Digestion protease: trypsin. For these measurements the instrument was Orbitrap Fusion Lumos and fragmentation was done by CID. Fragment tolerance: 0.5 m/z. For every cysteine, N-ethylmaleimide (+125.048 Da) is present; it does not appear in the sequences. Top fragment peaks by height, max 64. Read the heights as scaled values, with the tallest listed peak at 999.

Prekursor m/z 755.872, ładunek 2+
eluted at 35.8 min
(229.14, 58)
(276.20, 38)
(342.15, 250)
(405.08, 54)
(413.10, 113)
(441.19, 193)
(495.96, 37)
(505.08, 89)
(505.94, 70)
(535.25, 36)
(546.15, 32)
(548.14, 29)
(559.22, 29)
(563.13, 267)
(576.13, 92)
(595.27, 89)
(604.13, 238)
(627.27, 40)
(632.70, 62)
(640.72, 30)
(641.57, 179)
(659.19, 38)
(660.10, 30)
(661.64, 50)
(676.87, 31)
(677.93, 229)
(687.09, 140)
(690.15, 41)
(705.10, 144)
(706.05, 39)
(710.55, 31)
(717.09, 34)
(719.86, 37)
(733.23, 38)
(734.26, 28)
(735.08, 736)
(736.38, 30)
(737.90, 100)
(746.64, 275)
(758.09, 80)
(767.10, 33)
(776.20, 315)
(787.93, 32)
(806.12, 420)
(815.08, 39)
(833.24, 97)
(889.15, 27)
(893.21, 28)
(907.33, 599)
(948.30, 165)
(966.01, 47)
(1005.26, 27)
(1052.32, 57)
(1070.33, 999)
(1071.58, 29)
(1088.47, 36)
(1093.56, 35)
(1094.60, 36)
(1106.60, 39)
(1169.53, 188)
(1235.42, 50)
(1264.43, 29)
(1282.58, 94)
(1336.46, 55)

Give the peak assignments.
b2: 229.14
b3: 342.15
y3: 405.08
a4: 413.10
b4: 441.19
y5-NH3: 546.15
y5: 563.13
a5: 576.13
b5: 604.13
y12²⁺: 641.57
y6: 677.93
b6-H2O: 687.09
b6: 705.10
b6 isotope: 706.05
y7-H2O: 717.09
y7: 735.08
precursor-H2O²⁺: 746.64
b7-H2O: 758.09
b7: 776.20
y8: 806.12
b8: 833.24
y9-H2O: 889.15
y9: 907.33
b9: 948.30
b10: 1005.26
y10-H2O: 1052.32
y10: 1070.33
b11-H2O: 1088.47
y11: 1169.53
b12: 1235.42
y12-H2O: 1264.43
y12: 1282.58
b13: 1336.46

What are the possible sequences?
VELVYTAGDGTETR [99%]

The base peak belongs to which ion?
For m/z 1070.33, the assignment is y10: the last 10 residues (YTAGDGTETR), charge 1+.